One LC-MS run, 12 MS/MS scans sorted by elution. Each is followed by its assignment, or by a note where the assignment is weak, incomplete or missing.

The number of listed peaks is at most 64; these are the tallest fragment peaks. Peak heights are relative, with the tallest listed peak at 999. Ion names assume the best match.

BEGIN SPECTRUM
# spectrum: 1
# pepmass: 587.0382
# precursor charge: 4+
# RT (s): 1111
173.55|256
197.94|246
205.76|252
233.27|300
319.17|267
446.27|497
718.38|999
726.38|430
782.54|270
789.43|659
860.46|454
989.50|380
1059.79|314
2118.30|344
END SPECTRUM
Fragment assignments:
m/z 446.27: y4
m/z 718.38: y7 +GNT
m/z 789.43: y8 +A
m/z 860.46: y9 +A
m/z 989.50: y10 +E
m/z 726.38: b8
m/z 319.17: b7-H2O²⁺
Leading candidate: AGKPEATAASGQTDAEAAGNTGK[Carbamidomethyl]GK
Match probability: 35%
Other possibilities: something else 65%

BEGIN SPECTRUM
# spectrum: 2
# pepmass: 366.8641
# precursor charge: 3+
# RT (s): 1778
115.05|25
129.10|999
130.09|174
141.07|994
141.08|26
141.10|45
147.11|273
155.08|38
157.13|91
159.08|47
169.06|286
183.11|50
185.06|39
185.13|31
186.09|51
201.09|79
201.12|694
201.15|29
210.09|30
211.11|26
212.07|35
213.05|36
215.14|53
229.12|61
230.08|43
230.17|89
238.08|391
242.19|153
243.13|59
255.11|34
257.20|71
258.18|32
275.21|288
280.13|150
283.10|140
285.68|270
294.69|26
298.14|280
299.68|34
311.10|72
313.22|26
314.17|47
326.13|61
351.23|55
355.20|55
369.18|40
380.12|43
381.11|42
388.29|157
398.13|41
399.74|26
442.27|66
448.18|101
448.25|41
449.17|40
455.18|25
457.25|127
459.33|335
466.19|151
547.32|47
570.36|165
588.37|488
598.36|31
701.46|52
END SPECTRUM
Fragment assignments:
m/z 147.11: y1 +K
m/z 275.21: y2 +K
m/z 388.29: y3 +L
m/z 459.33: y4 +A
m/z 230.17: y4²⁺
m/z 588.37: y5 +E
m/z 294.69: y5²⁺
m/z 701.46: y6 +I
m/z 351.23: y6²⁺
m/z 169.06: b2 +D[Dehydrated]A
m/z 283.10: b3 +N
m/z 398.13: b4 +D
m/z 129.10: y1-H2O
m/z 130.09: y1-NH3
m/z 257.20: y2-H2O
m/z 258.18: y2-NH3
m/z 570.36: y5-H2O
m/z 285.68: y5-H2O²⁺
m/z 399.74: y7-H2O²⁺
m/z 457.25: y8-NH3²⁺
m/z 380.12: b4-H2O
m/z 381.11: b4-NH3
m/z 141.07: a2
m/z 255.11: a3
m/z 157.13: int(AL-CO)
m/z 185.13: int(AL)
m/z 186.09: int(AN)
m/z 201.09: int(EA)
m/z 201.12: int(DI-CO)
m/z 215.14: int(IE-CO)
m/z 229.12: int(DI)
m/z 230.08: int(ND)
m/z 242.19: int(LK)
m/z 243.13: int(IE)
m/z 313.22: int(ALK)
m/z 314.17: int(IEA)
m/z 442.27: int(EALK)
Leading candidate: D[Dehydrated]ANDIEALKK
Match probability: 80%
Other possibilities: DAND[Dehydrated]IEALKK 10%

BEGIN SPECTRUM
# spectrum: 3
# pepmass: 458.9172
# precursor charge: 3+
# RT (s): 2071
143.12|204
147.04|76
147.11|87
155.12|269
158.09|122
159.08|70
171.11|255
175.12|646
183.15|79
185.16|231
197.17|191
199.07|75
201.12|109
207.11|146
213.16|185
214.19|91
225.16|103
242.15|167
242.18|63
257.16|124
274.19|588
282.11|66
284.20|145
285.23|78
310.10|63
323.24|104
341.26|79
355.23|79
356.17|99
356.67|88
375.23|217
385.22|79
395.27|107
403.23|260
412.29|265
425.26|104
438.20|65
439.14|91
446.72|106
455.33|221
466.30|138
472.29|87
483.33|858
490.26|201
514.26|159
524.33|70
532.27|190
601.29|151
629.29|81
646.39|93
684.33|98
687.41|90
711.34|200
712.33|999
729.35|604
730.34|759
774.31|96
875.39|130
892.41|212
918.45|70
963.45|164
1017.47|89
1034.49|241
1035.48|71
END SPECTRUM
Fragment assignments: -
Leading candidate: unknown

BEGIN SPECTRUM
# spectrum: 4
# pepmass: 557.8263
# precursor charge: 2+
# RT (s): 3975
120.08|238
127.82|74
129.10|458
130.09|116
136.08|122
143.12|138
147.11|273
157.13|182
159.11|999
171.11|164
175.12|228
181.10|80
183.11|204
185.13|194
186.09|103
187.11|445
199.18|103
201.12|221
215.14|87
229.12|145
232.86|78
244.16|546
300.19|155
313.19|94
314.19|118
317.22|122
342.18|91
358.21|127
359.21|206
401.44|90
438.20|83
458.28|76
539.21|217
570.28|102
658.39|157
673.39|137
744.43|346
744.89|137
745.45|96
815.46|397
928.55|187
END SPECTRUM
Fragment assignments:
m/z 147.11: y1 +K
m/z 317.22: y3 +AV
m/z 673.39: y6 +N[Deamidated]LQ
m/z 744.43: y7 +A
m/z 815.46: y8 +A
m/z 928.55: y9 +I
m/z 187.11: b2 +SV
m/z 300.19: b3 +I
m/z 129.10: y1-H2O
m/z 130.09: y1-NH3
m/z 159.11: a2
m/z 313.19: int(LQA)
Leading candidate: SVIAAN[Deamidated]LQAVK
Match probability: 80%
Other possibilities: SVIAANLQ[Deamidated]AVK 20%

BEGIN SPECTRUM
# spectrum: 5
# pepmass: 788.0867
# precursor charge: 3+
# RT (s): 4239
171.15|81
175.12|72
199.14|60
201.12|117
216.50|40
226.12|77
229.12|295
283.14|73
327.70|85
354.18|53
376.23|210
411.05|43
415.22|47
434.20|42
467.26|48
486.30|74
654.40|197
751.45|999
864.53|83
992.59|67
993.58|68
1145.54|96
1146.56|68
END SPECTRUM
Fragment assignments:
m/z 175.12: y1 +R
m/z 486.30: y4 +PTL
m/z 654.40: y6 +PA
m/z 327.70: y6²⁺
m/z 751.45: y7 +P
m/z 376.23: y7²⁺
m/z 864.53: y8 +L
m/z 992.59: y10 +GA
m/z 229.12: b2 +VE
m/z 415.22: b4 +VS
m/z 1145.54: b11
m/z 201.12: a2
m/z 226.12: int(PQ)
m/z 283.14: int(PQG)
m/z 354.18: int(PQGA)
m/z 467.26: int(PQGAL)
Leading candidate: VEVSSKPM[Oxidation]SPSPQGALPPAPTLR
Match probability: 85%
Other possibilities: something else 15%
Formula: C103H172N28O33S
Bonds covered: 9 of 22
Peptide ends: one end was not made by the enzyme

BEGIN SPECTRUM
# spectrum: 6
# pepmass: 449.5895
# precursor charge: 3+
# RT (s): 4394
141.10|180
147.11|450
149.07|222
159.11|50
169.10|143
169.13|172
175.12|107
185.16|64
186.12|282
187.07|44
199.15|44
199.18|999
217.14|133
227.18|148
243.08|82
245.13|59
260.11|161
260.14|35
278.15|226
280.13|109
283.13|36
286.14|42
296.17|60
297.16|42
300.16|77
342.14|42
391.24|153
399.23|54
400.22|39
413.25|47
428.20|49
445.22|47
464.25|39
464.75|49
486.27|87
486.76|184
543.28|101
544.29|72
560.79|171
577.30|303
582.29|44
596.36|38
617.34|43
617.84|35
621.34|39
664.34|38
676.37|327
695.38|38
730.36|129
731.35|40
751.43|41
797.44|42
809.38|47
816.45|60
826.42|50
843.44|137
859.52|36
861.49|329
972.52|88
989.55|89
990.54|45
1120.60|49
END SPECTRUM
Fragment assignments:
m/z 147.11: y1 +K
m/z 278.15: y2 +M
m/z 391.24: y3 +L
m/z 577.30: y5 +GE
m/z 676.37: y6 +V
m/z 861.49: y7 +K[Carbamidomethyl]
m/z 989.55: y8 +Q
m/z 1120.60: y9 +M
m/z 560.79: y9²⁺
m/z 617.34: y10²⁺ +I
m/z 227.18: b2 +LI
m/z 486.27: b4 +MQ
m/z 972.52: y8-NH3
m/z 486.76: y8-NH3²⁺
m/z 199.18: a2
m/z 187.07: int(GE)
m/z 217.14: int(IM-CO)
m/z 245.13: int(IM)
m/z 260.11: int(MQ)
m/z 286.14: int(VGE)
m/z 300.16: int(GEL)
m/z 399.23: int(VGEL)
m/z 413.25: int(QK[Carbamidomethyl]V)
m/z 544.29: int(MQK[Carbamidomethyl]V)
Leading candidate: LIMQK[Carbamidomethyl]VGELMK
Match probability: 75%
Other possibilities: something else 25%

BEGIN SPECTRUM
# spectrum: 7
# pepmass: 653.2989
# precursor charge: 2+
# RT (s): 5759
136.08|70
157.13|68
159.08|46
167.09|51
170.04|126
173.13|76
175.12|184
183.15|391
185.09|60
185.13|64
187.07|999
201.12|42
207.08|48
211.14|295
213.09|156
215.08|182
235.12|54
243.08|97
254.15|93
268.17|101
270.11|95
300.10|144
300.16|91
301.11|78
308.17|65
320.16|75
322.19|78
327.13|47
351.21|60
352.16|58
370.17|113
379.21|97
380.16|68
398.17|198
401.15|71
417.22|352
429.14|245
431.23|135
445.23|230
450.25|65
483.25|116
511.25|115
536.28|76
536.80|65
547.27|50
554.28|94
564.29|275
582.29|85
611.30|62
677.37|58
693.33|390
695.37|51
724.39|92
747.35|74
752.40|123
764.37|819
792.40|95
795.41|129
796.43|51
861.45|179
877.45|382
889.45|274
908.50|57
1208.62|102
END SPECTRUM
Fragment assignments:
m/z 175.12: y1 +R
m/z 322.19: y2 +F
m/z 450.25: y3 +Q
m/z 564.29: y4 +N
m/z 693.33: y5 +E
m/z 764.37: y6 +A
m/z 877.45: y7 +L
m/z 243.08: b2 +C[Pyro-carbamidomethyl]V
m/z 300.10: b3 +G
m/z 429.14: b4 +E
m/z 547.27: y4-NH3
m/z 747.35: y6-NH3
m/z 215.08: a2
m/z 401.15: a4
m/z 300.16: int(GEL)
Leading candidate: C[Pyro-carbamidomethyl]VGELAENQFR
Match probability: 75%
Other possibilities: something else 25%

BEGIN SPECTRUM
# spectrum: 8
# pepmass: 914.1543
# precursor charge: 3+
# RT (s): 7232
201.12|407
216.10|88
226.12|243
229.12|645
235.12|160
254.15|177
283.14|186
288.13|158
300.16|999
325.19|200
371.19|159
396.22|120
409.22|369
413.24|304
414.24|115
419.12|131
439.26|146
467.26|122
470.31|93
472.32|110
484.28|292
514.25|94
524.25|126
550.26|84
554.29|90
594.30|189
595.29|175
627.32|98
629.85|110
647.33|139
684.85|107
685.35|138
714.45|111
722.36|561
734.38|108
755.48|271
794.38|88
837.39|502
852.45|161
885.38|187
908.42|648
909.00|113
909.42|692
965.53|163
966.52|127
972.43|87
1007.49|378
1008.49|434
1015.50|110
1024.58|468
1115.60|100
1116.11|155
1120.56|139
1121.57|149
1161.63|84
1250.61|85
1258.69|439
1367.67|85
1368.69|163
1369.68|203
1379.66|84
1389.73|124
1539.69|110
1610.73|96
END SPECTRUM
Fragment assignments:
m/z 470.31: y4
m/z 755.48: y7 +ATL
m/z 1024.58: y10 +PGN[Deamidated]
m/z 1161.63: y11 +H
m/z 1258.69: y12 +P
m/z 629.85: y12²⁺
m/z 1389.73: y13 +M
m/z 852.45: y16²⁺ +SQV
m/z 909.00: y17²⁺ +I
m/z 965.53: y18²⁺ +I
m/z 1115.60: y22²⁺
m/z 229.12: b2 +EV
m/z 550.26: b6-H2O
m/z 201.12: a2
m/z 254.15: int(VGP)
m/z 283.14: int(GPQ)
m/z 1116.11: y22²⁺ 13C
Leading candidate: EVGPQGSGVIISQVMPHPGN[Deamidated]ATLPVVR
Match probability: 85%
Other possibilities: something else 15%
Formula: C120H198N34O37S
Bonds covered: 11 of 26

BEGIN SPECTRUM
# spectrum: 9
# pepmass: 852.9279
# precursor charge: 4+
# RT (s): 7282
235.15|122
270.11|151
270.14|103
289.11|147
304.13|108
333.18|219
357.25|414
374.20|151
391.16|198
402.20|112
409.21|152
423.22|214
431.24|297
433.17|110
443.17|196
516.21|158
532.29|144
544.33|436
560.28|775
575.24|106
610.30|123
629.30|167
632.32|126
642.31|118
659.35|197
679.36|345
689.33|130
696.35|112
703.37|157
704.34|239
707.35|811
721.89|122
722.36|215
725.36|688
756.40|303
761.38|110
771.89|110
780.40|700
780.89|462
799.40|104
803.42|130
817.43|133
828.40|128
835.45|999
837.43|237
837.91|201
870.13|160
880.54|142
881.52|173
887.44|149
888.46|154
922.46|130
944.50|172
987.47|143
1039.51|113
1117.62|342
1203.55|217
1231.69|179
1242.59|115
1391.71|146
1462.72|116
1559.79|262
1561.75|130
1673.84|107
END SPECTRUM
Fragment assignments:
m/z 357.25: y3 +PIK
m/z 722.36: y6 +SYD
m/z 835.45: y7 +L
m/z 1117.62: y9 +PK[Carbamidomethyl]
m/z 1231.69: y10 +N
m/z 1391.71: y11 +C[Carbamidomethyl]
m/z 696.35: y11²⁺
m/z 1462.72: y12 +A
m/z 1559.79: y13 +P
m/z 780.40: y13²⁺
m/z 1673.84: y14 +N
m/z 837.43: y14²⁺
m/z 922.46: y16²⁺ +AV
m/z 575.24: b6
m/z 771.89: y13-NH3²⁺
m/z 828.40: b9-H2O
m/z 270.11: int(PDG)
m/z 304.13: int(TMA)
m/z 391.16: int(STMA)
m/z 433.17: int(PDGY)
m/z 443.17: int(NPAC[Carbamidomethyl])
m/z 761.38: int(PK[Carbamidomethyl]LSYD)
Leading candidate: AAPDGYTIGISTVSTMAVNPAC[Carbamidomethyl]NPK[Carbamidomethyl]LSYDPIK
Match probability: 40%
Other possibilities: something else 60%

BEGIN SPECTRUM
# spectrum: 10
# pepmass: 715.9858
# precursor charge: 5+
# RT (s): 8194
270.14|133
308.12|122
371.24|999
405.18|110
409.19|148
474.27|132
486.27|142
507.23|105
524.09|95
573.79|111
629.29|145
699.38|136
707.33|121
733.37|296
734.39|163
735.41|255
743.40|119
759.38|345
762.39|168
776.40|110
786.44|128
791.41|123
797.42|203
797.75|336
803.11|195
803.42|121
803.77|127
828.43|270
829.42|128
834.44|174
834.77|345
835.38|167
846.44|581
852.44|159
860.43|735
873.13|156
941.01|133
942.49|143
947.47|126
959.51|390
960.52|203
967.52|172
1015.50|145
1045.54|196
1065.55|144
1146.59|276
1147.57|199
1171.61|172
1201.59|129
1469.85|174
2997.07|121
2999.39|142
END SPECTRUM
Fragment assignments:
m/z 371.24: y3 +PVR
m/z 486.27: y4 +D
m/z 759.38: y6 +SW
m/z 860.43: y7 +T
m/z 1045.54: y8 +K[Carbamidomethyl]
m/z 1146.59: y9 +T
m/z 573.79: y9²⁺
m/z 735.41: y12²⁺ +PLL
m/z 960.52: y16²⁺
m/z 797.42: y20³⁺
m/z 873.13: y22³⁺ +VQ
m/z 846.44: b8
m/z 959.51: b9 +L
m/z 828.43: b8-H2O
m/z 829.42: b8-NH3
m/z 942.49: b9-NH3
m/z 797.75: y20³⁺ 13C
Leading candidate: AKPDGYTLLVQYSGYHVITPLLTK[Carbamidomethyl]TSWDPVR
Match probability: 40%
Other possibilities: something else 60%

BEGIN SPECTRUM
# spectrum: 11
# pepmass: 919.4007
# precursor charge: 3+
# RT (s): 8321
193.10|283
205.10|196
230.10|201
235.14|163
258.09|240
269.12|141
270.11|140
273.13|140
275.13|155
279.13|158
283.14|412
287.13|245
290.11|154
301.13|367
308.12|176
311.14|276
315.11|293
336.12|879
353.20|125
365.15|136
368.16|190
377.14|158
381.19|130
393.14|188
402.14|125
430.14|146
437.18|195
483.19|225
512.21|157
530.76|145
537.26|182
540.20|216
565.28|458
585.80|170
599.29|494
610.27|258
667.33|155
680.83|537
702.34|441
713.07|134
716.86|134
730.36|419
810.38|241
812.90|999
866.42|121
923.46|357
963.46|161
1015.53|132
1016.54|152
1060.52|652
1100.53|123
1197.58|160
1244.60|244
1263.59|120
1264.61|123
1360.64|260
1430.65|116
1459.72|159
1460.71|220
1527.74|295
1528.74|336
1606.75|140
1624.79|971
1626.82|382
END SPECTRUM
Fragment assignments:
m/z 565.28: y4
m/z 283.14: y4²⁺
m/z 702.34: y5 +H
m/z 1015.53: y8 +SII
m/z 1244.60: y10 +ND
m/z 1527.74: y12 +PW
m/z 1624.79: y13 +P
m/z 812.90: y13²⁺
m/z 336.12: b3 +GDY
m/z 483.19: b4 +F
m/z 540.20: b5 +G
m/z 308.12: a3
m/z 270.11: int(DGP)
m/z 315.11: int(GPC[Carbamidomethyl])
m/z 368.16: int(YFG)
m/z 381.19: int(PPW)
m/z 393.14: int(GYDG)
m/z 430.14: int(DGPC[Carbamidomethyl])
m/z 537.26: int(HHYV)
m/z 610.27: int(PPWND)
m/z 1528.74: y12 13C
Leading candidate: GDYFGYDGPC[Carbamidomethyl]PPWNDSIIHHYVF
Match probability: 90%
Formula: C130H166N30O36S
Bonds covered: 9 of 22
Peptide ends: one end was not made by the enzyme

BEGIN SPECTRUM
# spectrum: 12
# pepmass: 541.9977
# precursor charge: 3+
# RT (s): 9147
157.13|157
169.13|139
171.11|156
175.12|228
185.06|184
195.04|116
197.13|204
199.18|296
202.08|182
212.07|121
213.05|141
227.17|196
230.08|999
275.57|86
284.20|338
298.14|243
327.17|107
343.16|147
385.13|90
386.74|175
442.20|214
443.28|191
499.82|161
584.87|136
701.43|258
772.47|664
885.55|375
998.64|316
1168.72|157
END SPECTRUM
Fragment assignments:
m/z 175.12: y1 +R
m/z 701.43: y5
m/z 772.47: y6 +A
m/z 386.74: y6²⁺
m/z 885.55: y7 +L
m/z 443.28: y7²⁺
m/z 998.64: y8 +L
m/z 499.82: y8²⁺
m/z 584.87: y10²⁺ +GI
m/z 230.08: b2 +DN
m/z 343.16: b3 +I
m/z 212.07: b2-H2O
m/z 213.05: b2-NH3
m/z 202.08: a2
m/z 171.11: int(IG)
m/z 199.18: int(II-CO)
m/z 227.17: int(II)
m/z 284.20: int(IIG)
Leading candidate: DNIIGILLAK[Carbamidomethyl]DLLR
Match probability: 70%
Other possibilities: something else 30%

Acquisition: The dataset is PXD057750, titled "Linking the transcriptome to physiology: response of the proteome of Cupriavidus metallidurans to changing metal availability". Source organism: Cupriavidus metallidurans CH34. Sample details: medium: Tris-buffered mineral salt medium with sodium gluconate. Digestion enzyme: trypsin. Acquisition: HCD on Orbitrap Exploris 480.